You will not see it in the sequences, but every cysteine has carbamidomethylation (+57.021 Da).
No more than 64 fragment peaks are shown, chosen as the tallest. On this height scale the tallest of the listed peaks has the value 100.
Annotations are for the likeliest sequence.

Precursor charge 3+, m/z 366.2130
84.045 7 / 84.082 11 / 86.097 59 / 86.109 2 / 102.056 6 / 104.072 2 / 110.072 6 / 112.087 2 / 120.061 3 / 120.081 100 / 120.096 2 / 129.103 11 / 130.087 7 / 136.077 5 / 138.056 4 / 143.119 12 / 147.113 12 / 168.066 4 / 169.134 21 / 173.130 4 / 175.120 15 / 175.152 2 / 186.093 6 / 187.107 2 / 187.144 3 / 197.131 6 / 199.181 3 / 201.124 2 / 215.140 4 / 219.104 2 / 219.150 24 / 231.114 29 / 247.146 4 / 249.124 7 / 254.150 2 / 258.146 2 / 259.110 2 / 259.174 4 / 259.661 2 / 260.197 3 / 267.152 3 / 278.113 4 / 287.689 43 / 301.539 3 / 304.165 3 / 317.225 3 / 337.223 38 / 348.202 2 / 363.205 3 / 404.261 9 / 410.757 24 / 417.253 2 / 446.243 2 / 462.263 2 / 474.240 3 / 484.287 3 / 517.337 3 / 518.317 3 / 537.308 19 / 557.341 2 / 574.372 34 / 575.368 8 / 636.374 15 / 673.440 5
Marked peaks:
immonium E-H2O	84.045
immonium L/I	86.097
a1	102.056
immonium R-NH3	112.087
immonium F	120.081
internal LS-CO	173.130
y1	175.120
internal LS	201.124
internal FV-CO	219.150
internal FV	247.146
a2	249.124
internal GLS	258.146
b2-H2O	259.110
y4++	259.174
y5++	287.689
internal FVG	304.165
y2	317.225
y6++	337.223
y3	404.261
y7++	410.757
internal FVGL	417.253
y8++	484.287
y4	517.337
y5-NH3	557.341
y5	574.372
y6	673.440
Proposed peptides: {"EFFVGLSK[Methyl]R": 0.90}
PTMs: methylation on K8
Molecular formula: C52H81N13O13
Matched intensity: 64%
Source protein: N(G),N(G)-dimethylarginine dimethylaminohydrolase 1 (DDAH1, O94760)
Residues: 137-145

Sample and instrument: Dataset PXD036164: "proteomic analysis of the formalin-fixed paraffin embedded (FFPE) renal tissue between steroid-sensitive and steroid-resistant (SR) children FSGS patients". Derived from Homo sapiens. Experimental condition: material: kidney biopsy, formalin-fixed paraffin-embedded; clinical group: focal segmental glomerulosclerosis (children). Protein cleavage by trypsin. How were the spectra acquired? On Q Exactive HF, using HCD.